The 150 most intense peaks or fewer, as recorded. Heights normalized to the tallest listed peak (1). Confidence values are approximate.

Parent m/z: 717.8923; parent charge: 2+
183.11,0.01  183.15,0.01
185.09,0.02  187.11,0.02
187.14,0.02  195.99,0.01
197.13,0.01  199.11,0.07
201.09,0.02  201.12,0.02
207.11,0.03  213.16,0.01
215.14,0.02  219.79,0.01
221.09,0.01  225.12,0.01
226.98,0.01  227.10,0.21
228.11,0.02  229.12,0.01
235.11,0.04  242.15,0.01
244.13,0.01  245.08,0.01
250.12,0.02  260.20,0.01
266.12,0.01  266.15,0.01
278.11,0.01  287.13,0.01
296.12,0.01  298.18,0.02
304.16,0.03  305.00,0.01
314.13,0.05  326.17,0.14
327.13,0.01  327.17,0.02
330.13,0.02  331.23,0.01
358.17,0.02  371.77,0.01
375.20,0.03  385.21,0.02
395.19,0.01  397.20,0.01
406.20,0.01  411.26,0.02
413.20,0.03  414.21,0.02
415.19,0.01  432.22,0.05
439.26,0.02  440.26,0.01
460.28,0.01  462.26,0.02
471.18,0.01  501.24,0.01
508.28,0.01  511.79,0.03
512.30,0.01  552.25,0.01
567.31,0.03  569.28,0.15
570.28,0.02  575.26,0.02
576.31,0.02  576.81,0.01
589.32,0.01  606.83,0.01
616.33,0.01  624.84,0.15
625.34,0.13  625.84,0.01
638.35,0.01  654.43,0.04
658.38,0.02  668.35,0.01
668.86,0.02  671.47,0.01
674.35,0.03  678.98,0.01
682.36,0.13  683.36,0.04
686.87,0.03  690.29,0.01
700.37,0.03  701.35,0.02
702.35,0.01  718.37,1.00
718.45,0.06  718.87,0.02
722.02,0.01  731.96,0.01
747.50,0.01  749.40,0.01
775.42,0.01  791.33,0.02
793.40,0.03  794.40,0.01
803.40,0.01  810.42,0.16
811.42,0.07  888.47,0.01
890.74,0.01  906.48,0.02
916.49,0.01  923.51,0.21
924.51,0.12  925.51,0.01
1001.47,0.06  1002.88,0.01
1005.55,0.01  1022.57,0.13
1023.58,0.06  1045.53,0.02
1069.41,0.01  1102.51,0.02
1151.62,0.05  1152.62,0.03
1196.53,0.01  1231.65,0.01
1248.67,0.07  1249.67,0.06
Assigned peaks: 304.16 -> y2+ +ER | 432.22 -> y3+ +Q | 569.28 -> y4+ +H | 682.36 -> y5+ +L | 810.42 -> y6+ +Q | 923.51 -> y7+ +L | 462.26 -> y7++ | 1022.57 -> y8+ +V | 511.79 -> y8++ | 1151.62 -> y9+ +E | 576.31 -> y9++ | 1248.67 -> y10+ +P | 624.84 -> y10++ | 668.35 -> y11++ +S | 187.11 -> b2+ +VS | 413.20 -> b4+ +PE | 287.13 -> y2-NH3+ | 414.21 -> y3-H2O+ | 415.19 -> y3-NH3+ | 552.25 -> y4-NH3+ | 793.40 -> y6-NH3+ | 397.20 -> y6-NH3++ | 906.48 -> y7-NH3+ | 1005.55 -> y8-NH3+ | 1231.65 -> y10-NH3+ | 616.33 -> y10-NH3++ | 266.15 -> b3-H2O+ | 395.19 -> b4-H2O+ | 385.21 -> a4+ | 185.09 -> internal SP | 199.11 -> internal PE-CO | 201.12 -> internal EV-CO | 213.16 -> internal VL | 227.10 -> internal PE | 229.12 -> internal EV | 242.15 -> internal LQ | 266.12 -> internal HQ | 296.12 -> internal SPE-H2O | 314.13 -> internal SPE | 326.17 -> internal PEV | 439.26 -> internal PEVL | 567.31 -> internal PEVLQ | 228.11 -> internal PE iso1 | 327.17 -> internal PEV iso1 | 440.26 -> internal PEVL iso1 | 512.30 -> y8++ iso1 | 570.28 -> y4+ iso1 | 576.81 -> y9++ iso1 | 625.34 -> y10++ iso1 | 625.84 -> y10++ iso2 | 683.36 -> y5+ iso1 | 794.40 -> y6-NH3+ iso1 | 811.42 -> y6+ iso1 | 924.51 -> y7+ iso1 | 925.51 -> y7+ iso2 | 1023.58 -> y8+ iso1 | 1152.62 -> y9+ iso1 | 1249.67 -> y10+ iso1
Putative peptide: VSPEVLQLHQER, probability 0.90
Modified residues: none
Calculated mass: 1433.7627 Da
Mass error: +5.1 ppm
Share of listed intensity explained: 57%
Bond coverage: 10 of 11
Protein: Chlorosome envelope protein X (csmX, Q8KEN5)
Organism: Chlorobaculum tepidum
Measured neutral mass: 1433.770 Da
Order taken from the database: E11-R12

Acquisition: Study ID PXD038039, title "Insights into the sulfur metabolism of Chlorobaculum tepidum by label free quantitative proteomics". Biological source: Chlorobaculum tepidum TLS. The sample: material: whole cell lysate; time: 20 hours post incubation. Protease used: trypsin. The method of fragmentation was HCD.